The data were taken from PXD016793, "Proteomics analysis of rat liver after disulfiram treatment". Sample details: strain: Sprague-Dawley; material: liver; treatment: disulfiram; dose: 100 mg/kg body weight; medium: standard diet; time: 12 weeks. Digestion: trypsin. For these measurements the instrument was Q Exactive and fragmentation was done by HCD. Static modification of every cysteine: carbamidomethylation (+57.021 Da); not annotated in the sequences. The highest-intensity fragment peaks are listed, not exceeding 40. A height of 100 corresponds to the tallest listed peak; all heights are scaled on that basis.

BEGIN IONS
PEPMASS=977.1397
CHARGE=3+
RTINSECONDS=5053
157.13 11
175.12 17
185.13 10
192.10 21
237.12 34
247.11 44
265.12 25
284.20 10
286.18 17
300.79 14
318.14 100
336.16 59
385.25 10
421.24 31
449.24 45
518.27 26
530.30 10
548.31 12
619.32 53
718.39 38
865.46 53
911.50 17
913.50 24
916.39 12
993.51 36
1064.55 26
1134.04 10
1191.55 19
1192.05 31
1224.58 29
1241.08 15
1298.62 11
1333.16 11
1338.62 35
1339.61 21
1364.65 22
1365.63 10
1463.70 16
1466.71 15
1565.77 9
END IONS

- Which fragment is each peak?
  157.13 int AL-CO, 175.12 y1+, 185.13 int AL, 237.12 a2+, 247.11 b2-H2O+, 265.12 b2+, 284.20 int ALV, 286.18 int TAL, 318.14 b3-H2O+, 336.16 b3+, 385.25 int TALV, 421.24 a4+, 449.24 b4+, 518.27 y5+, 530.30 b5-H2O+, 548.31 b5+, 619.32 y6+, 718.39 y7+, 865.46 y8+, 993.51 y9+, 1064.55 y10+, 1134.04 y20++, 1191.55 y21++, 1192.05 y21++ 13C, 1224.58 y11+, 1241.08 y22++, 1333.16 y24++, 1338.62 y12+, 1364.65 b12+, 1463.70 b13+, 1466.71 y13+, 1565.77 y14+

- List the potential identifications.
  YTALVDAEEKEDVKNCAQFVTGSQAR
ID confidence: 0.99

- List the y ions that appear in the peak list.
  y1, y5, y6, y7, y8, y9, y10, y11, y12, y13, y14, y20, y21, y22 and y24.